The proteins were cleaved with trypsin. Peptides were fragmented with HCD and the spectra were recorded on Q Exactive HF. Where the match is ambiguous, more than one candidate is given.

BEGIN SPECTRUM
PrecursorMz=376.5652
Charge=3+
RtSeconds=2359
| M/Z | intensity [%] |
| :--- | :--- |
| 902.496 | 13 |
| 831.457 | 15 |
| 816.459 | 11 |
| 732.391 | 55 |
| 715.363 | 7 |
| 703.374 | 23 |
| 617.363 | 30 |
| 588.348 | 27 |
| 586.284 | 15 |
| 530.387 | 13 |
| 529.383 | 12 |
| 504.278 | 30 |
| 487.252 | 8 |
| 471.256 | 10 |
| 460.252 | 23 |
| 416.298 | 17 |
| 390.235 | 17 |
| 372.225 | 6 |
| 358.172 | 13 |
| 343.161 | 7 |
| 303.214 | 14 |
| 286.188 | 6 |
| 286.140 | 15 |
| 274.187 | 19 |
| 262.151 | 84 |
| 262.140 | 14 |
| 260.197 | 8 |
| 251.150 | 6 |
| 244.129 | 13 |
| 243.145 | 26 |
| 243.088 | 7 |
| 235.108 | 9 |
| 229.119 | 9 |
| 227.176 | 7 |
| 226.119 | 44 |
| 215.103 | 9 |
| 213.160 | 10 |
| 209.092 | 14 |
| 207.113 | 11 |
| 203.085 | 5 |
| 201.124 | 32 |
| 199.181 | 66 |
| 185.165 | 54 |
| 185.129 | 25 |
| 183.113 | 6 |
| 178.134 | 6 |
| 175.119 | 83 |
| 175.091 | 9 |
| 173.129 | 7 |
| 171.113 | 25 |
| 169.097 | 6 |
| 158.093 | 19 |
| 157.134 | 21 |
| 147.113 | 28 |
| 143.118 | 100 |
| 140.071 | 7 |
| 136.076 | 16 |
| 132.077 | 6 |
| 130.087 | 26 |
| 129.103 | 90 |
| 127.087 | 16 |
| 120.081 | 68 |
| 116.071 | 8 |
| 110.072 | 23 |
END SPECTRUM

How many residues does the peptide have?
10 residues.

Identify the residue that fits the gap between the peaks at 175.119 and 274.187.
Gap: 99.068 | Match: valine (V) | Residue mass: 99.068

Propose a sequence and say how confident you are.
VIVLDKGEVR
Confidence: 99%

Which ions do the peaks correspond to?
158.093 (y(1)-NH3), 175.119 (y(1)), 185.165 (a(2)), 213.160 (b(2)), 274.187 (y(2)), 460.252 (y(4)), 588.348 (y(5)), 703.374 (y(6)), 816.459 (y(7))